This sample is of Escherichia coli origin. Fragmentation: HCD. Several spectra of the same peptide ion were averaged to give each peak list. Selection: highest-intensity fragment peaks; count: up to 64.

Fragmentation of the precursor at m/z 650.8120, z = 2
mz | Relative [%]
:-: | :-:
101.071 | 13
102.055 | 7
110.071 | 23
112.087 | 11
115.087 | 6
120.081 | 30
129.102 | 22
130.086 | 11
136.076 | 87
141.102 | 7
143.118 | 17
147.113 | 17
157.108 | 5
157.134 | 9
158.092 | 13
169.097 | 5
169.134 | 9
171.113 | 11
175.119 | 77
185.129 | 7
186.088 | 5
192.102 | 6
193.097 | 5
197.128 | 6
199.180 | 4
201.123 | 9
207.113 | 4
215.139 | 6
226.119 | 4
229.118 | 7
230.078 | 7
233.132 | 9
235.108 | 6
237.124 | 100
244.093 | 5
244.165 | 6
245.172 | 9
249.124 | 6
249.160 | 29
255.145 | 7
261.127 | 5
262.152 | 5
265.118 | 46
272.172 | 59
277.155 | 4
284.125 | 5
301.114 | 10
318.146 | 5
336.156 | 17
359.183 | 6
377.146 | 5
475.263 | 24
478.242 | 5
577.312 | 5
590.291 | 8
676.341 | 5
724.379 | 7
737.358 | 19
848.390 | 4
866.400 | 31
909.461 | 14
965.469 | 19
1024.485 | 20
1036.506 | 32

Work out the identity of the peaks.
175.119 [y1 +R]; 262.152 [y2 +S]; 475.263 [y4 +NV]; 590.291 [y5 +D]; 737.358 [y6 +F]; 866.400 [y7 +E]; 965.469 [y8 +V]; 1036.506 [y9 +A]; 265.118 [b2 +TY]; 336.156 [b3 +A]; 157.108 [y1-H2O]; 158.092 [y1-NH3]; 848.390 [y7-H2O]; 318.146 [b3-H2O]; 237.124 [a2]; 143.118 [internal AV-CO]; 171.113 [internal AV]; 201.123 [internal VE-CO]; 207.113 [internal YA-CO]; 229.118 [internal VE]; 230.078 [internal DN]; 235.108 [internal YA]; 377.146 [internal FDN]; 102.055 [imm E]; 112.087 [imm R-NH3]; 120.081 [imm F]; 136.076 [imm Y]

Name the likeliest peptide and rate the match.
TYAVEFDNVSR [almost certain, 99%]

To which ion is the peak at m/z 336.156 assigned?
Identity of m/z 336.156: b3 - the first 3 residues (TYA), charge 1+.

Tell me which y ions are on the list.
y1, y2, y4, y5, y6, y7, y8 and y9.

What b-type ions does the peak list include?
b2 and b3.